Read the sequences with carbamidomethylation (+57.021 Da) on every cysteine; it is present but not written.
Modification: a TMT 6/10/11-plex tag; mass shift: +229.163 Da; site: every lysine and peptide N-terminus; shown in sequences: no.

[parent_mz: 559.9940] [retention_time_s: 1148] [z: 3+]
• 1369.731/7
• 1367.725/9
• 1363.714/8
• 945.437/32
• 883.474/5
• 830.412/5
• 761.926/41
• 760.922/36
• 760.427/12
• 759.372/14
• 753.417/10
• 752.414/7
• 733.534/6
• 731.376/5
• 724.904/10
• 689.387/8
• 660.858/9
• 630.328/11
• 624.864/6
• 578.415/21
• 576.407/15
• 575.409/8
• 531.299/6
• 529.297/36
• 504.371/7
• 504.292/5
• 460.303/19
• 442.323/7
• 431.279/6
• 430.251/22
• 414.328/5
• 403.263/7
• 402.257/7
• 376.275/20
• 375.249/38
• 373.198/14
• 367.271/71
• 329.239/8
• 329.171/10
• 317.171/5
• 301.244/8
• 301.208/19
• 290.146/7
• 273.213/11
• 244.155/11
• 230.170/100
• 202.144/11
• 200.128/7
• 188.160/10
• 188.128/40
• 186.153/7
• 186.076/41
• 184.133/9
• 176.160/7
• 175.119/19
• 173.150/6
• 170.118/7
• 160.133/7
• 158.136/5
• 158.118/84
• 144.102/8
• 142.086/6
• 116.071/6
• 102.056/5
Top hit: unidentified

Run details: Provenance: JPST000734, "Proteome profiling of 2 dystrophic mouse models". The sample originates from Mus musculus. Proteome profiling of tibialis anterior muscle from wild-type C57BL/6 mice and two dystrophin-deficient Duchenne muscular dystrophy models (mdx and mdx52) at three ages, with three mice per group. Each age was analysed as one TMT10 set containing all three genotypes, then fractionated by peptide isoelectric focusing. Proteins were proteolysed with trypsin. The spectra come from Q Exactive, and fragmentation was by HCD.